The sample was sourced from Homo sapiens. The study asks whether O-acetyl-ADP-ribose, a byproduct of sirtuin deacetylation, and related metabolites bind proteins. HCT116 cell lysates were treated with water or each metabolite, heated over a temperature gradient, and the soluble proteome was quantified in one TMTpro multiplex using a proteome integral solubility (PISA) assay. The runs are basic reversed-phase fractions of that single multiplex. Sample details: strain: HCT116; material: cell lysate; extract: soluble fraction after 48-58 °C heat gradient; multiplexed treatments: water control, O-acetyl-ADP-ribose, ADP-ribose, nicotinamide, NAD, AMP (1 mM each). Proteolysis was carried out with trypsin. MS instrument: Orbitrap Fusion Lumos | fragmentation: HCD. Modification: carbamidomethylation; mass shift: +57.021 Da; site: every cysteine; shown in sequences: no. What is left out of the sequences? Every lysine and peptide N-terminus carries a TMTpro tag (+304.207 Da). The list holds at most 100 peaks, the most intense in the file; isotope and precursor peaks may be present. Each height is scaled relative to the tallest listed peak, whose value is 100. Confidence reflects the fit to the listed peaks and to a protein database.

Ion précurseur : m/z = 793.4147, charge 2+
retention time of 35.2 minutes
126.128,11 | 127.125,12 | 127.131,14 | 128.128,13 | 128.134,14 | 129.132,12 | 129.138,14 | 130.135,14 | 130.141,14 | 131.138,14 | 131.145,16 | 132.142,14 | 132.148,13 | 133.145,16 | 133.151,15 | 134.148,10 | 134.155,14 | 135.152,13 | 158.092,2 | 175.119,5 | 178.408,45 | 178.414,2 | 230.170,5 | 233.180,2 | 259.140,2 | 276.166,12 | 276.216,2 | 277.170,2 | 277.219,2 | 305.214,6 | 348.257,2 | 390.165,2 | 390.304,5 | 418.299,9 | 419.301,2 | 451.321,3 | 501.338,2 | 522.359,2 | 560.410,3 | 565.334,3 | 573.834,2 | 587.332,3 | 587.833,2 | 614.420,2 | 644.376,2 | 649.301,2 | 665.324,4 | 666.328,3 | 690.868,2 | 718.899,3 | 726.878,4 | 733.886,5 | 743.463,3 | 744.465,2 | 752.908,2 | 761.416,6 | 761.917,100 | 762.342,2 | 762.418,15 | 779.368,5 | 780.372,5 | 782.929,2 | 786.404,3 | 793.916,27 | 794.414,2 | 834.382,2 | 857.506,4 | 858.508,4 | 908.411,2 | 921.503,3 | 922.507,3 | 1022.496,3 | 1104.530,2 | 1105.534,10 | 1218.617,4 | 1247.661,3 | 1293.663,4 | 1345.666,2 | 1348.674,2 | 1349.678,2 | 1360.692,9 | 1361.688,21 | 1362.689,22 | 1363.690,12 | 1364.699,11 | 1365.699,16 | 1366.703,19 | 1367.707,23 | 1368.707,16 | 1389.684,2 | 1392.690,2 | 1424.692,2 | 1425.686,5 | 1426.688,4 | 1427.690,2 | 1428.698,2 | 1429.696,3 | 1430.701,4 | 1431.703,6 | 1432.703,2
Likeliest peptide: LM[+15.9949]IENPYETR [good, 90%]
PTMs: oxidation on M2; Theoretical neutral mass: 1584.8142 Da; Mass error: +0.4 ppm; From protein: Protein unc-119 homolog B (UNC119B, A6NIH7); Protein positions: 217-226; Organism: Homo sapiens; Order taken from the database: P6-E8
Labelled peaks: 126.128 = reporter, 127.125 = reporter, 127.131 = reporter, 128.128 = reporter, 128.134 = reporter, 129.132 = reporter, 129.138 = reporter, 130.135 = reporter, 130.141 = reporter, 131.138 = reporter, 131.145 = reporter, 132.142 = reporter, 132.148 = reporter, 133.145 = reporter, 133.151 = reporter, 134.148 = reporter, 134.155 = reporter, 135.152 = reporter, 158.092 = y1-NH3+, 175.119 = y1+, 259.140 = y2-NH3+, 276.166 = y2+, 277.170 = y2+ iso1, 305.214 = whole tag, 390.304 = a1+, 418.299 = b1+, 419.301 = b1+ iso1, 501.338 = b2-CH4SO+, 565.334 = b2+, 614.420 = b3-CH4SO+, 665.324 = y5+, 666.328 = y5+ iso1, 743.463 = b4-CH4SO+, 744.465 = b4-CH4SO+ iso1, 761.416 = parent-CH4SO++, 762.342 = y6-NH3+, 779.368 = y6+, 780.372 = y6+ iso1, 857.506 = b5-CH4SO+, 858.508 = b5-CH4SO+ iso1, 908.411 = y7+, 921.503 = b5+, 922.507 = b5+ iso1, 1104.530 = y9-CH4SO+